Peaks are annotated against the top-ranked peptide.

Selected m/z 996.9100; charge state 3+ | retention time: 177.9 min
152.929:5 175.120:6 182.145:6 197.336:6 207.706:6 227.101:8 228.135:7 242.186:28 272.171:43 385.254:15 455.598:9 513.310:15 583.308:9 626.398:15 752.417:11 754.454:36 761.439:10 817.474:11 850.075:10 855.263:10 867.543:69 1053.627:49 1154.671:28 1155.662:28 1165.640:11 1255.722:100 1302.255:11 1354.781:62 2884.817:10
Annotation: 1255.722 (y10); 867.543 (y7); 1354.781 (y11); 1053.627 (y8); 272.171 (y2); 754.454 (y6); 242.186 (b2); 1154.671 (y9); 513.310 (y4); 626.398 (y5); 385.254 (y3); 752.417 (b13-18^2+); 761.439 (b13^2+); 583.308 (internal PEIKD); 227.101 (internal PE); 228.135 (internal LN); 175.120 (y1)
Rank 1: LKPEIKDVIEQ(deam)LNLVTTWLQLQIPR, weak, 50% or LKPEIKDVIEQLN(deam)LVTTWLQLQIPR, very weak, 35% or LKPEIKDVIEQLNLVTTWLQLQIPR with an M+1 precursor, very weak, 10%

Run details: Derived from Homo sapiens. Sample details: material: monocyte culture supernatant (secretome); method: SDS-PAGE in-gel digest, nanoLC-MS/MS Q Exactive HCD, label-free. Peptides were produced with trypsin as the protease. Method used for fragmentation: HCD.